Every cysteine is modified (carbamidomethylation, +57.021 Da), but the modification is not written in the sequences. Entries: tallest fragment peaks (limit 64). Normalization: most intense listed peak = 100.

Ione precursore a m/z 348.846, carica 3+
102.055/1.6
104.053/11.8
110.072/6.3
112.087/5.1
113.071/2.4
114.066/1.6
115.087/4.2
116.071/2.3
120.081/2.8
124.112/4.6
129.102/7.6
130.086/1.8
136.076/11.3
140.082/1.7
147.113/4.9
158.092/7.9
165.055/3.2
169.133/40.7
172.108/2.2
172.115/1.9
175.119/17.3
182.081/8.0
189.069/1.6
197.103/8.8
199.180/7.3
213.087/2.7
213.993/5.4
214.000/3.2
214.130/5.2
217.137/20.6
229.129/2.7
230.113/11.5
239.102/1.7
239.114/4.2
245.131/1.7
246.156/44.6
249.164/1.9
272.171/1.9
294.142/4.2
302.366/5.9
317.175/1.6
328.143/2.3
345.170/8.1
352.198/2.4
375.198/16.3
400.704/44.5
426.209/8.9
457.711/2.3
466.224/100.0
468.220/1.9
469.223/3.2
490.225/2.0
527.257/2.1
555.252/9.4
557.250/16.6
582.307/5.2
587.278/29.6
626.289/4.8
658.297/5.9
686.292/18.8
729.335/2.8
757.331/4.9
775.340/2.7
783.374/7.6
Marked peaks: y1 175.12 | y2 246.16 | y3 375.20 | y4 490.23 | y5 587.28 | y5++ 294.14 | y7++ 400.70 | y8++ 466.22 | b2 245.13 | y1-NH3 158.09 | y2-NH3 229.13 | y7-NH3 783.37 | y8-NH3++ 457.71 | a2 217.14 | int(MG) 189.07 | int(PD) 213.09 | int(GR) 214.13 | int(MGR) 345.17 | int(GRPD) 426.21 | Imm-E 102.06 | Imm-M 104.05 | Imm-R-NH3 112.09
Best hit: IMGRPDEAR
Probability correct: 0.99
Not ruled out: none in contention
PTMs: none | Calculated mass: 1043.5182 Da | Matched intensity: 59% | Observed mass: 1043.516 Da | Order not fixed by the main ion series: G3-R4

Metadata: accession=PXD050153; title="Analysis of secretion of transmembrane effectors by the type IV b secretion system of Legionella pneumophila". Species of origin: Legionella pneumophila. Digest: trypsin. Fragment spectra were generated by HCD and measured on Q Exactive.